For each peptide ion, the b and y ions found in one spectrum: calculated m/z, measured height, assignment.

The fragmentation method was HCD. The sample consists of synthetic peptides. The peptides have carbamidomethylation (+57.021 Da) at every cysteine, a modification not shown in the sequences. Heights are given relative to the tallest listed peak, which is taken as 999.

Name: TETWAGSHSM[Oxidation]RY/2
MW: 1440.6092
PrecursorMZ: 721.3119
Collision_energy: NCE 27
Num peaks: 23
182.0812 25 y1
231.0975 480 b2
332.1452 417 b3
338.1823 56 y2
427.1847 36 y7^2+
462.7032 138 y8^2+
485.2177 56 y3
518.2245 62 b4
555.7429 404 y9^2+
572.2497 275 y4
589.2617 104 b5
606.2667 931 y10^2+
630.7750 116 b11^2+
646.2831 34 b6
670.7880 89 y11^2+
709.3086 231 y5
796.3406 199 y6
853.3621 999 y7
870.3741 84 b8
924.3992 806 y8
957.4061 31 b9
1110.4785 285 y9
1211.5262 260 y10

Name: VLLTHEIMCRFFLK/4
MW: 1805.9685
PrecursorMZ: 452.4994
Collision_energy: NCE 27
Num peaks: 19
147.1128 150 y1
213.1598 170 b2
260.1969 46 y2
460.9020 537 y10^3+
494.5846 511 y11^3+
501.2566 32 y7^2+
532.2793 999 y12^3+
554.3337 9 y4
557.7986 116 y8^2+
569.9739 835 y13^3+
622.3199 264 y9^2+
690.8494 513 y10^2+
710.4348 10 y5
741.3732 592 y11^2+
797.9153 98 y12^2+
870.4655 22 y6
1001.5059 32 y7
1114.5900 36 y8
1243.6326 31 y9

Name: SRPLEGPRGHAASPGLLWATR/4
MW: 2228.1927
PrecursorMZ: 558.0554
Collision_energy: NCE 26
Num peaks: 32
175.1190 50 y1
244.1404 15 b2
267.1452 88 y4^2+
276.1666 54 y2
323.6872 111 y5^2+
347.2037 358 y3
363.1967 21 b10^3+
386.8757 113 b11^3+
410.5548 134 b12^3+
439.5655 330 b13^3+
457.2664 664 y8^2+
471.9164 52 b14^3+
490.9235 549 b15^3+
500.7823 138 y9^2+
528.6182 300 b16^3+
533.2831 999 y4
544.2914 154 b10^2+
566.3129 224 b17^3+
579.8100 60 b11^2+
583.3198 45 b5
615.3286 344 b12^2+
628.3394 54 b18^3+
630.3428 22 y18^3+
646.3671 413 y5
658.8445 874 b13^2+
735.8817 511 b15^2+
759.4512 74 y6
792.4237 574 b16^2+
816.4727 160 y7
848.9657 261 b17^2+
913.5254 197 y8
1000.5574 58 y9

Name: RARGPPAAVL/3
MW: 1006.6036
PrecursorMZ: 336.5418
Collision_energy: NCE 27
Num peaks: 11
132.1019 338 y1
231.1703 22 y2
269.6641 13 b5^2+
318.1904 28 b6^2+
353.7090 379 b7^2+
384.2466 11 b3
389.2275 999 b8^2+
438.7617 186 b9^2+
441.2681 10 b4
706.4107 36 b7
777.4478 125 b8

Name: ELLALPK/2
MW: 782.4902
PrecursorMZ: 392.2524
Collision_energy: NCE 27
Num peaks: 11
147.1128 95 y1
243.1339 74 b2
244.1656 999 y2
271.1891 129 y5^2+
327.7311 6 y6^2+
356.2180 9 b3
357.2496 403 y3
427.2551 8 b4
428.2867 498 y4
541.3708 412 y5
654.4549 21 y6

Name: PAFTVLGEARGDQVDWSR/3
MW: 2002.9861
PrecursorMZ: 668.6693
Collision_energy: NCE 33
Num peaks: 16
169.0972 633 b2
175.1190 156 y1
316.1656 192 b3
417.2133 121 b4
448.2303 376 y3
516.2817 44 b5
595.2891 212 y10^2+
659.8104 81 y11^2+
688.3211 415 y12^2+
744.8631 604 y13^2+
790.3842 96 y6
794.3973 429 y14^2+
844.9212 591 y15^2+
918.4554 999 y16^2+
953.9739 584 y17^2+
962.4326 59 y8